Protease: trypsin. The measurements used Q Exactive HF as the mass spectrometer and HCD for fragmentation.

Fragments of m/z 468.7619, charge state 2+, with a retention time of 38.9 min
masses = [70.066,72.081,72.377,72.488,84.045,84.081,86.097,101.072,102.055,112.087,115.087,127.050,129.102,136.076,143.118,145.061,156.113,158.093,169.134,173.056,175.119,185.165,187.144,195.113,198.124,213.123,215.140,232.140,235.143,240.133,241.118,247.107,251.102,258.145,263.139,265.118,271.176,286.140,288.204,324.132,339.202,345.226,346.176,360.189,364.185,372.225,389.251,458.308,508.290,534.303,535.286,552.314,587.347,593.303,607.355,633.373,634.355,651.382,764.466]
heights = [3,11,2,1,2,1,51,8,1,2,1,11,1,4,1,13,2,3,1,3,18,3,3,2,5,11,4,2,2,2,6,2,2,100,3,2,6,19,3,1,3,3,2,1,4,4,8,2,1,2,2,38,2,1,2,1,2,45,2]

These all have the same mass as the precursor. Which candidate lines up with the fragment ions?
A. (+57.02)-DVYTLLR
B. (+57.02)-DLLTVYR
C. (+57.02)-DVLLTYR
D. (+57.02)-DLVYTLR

The answer is D.

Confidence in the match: 90%
Interpreted peaks:
  258.15 a2
  86.10 immonium L/I
  651.38 y5
  552.31 y4
  286.14 b2
  175.12 y1
  145.06 a1
  72.08 immonium V
  389.25 y3
  271.18 y2-NH3
  372.23 y3-NH3
  215.14 TL internal
  136.08 immonium Y
  364.19 VYT internal
  263.14 VY internal
  158.09 y1-NH3
  187.14 TL-CO internal
  288.20 y2
  173.06 b1
  535.29 y4-NH3
  346.18 VYT-H2O internal
  534.30 y4-H2O
  247.11 YT-H2O internal
  235.14 VY-CO internal
  112.09 immonium R-NH3
  265.12 YT internal
  764.47 y6
  634.36 y5-NH3
  633.37 y5-H2O